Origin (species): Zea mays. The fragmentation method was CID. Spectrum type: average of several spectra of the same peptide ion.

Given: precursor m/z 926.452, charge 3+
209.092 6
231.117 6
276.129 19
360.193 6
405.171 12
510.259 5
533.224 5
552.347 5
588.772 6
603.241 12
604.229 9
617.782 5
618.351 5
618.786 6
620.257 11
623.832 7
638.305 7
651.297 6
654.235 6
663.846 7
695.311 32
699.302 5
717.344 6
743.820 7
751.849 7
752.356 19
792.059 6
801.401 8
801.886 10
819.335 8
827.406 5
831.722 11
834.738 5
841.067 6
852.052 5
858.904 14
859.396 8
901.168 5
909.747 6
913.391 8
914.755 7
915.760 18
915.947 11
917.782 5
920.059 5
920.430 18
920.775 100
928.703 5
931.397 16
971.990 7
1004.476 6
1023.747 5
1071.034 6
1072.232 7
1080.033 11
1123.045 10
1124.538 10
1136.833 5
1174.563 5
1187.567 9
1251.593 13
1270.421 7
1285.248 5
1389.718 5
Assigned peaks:
| m/z | ion |
|---|---|
| 651.30 | y(5) |
| 913.39 | y(7) +FD |
| 695.31 | y(11)^2 |
| 751.85 | y(12)^2 +L |
| 801.40 | y(13)^2 +V |
| 858.90 | y(14)^2 +D |
| 971.99 | y(16)^2 +LL |
| 1123.05 | y(19)^2 +SSQ |
| 1251.59 | y(21)^2 +EQ |
| 834.74 | y(21)^3 |
| 276.13 | b(2) +QF |
| 405.17 | b(3) +E |
| 533.22 | b(4) +Q |
| 620.26 | b(5) +S |
| 1071.03 | y(18)-NH3^2 |
| 603.24 | b(5)-NH3 |
| 931.40 | b(8)-NH3 |
| 920.43 | parent-H2O^3 |
| 920.78 | parent-NH3^3 |
| 859.40 | y(14)^2 iso1 |
Rank 1: QFEQSSQLLDVLPEHLFDENFNK
Assignment confidence: 0.99
Competing matches: nothing close
Calculated mass: 2776.3344 Da | Matched intensity: 51% | Backbone bonds with an ion: 11 of 22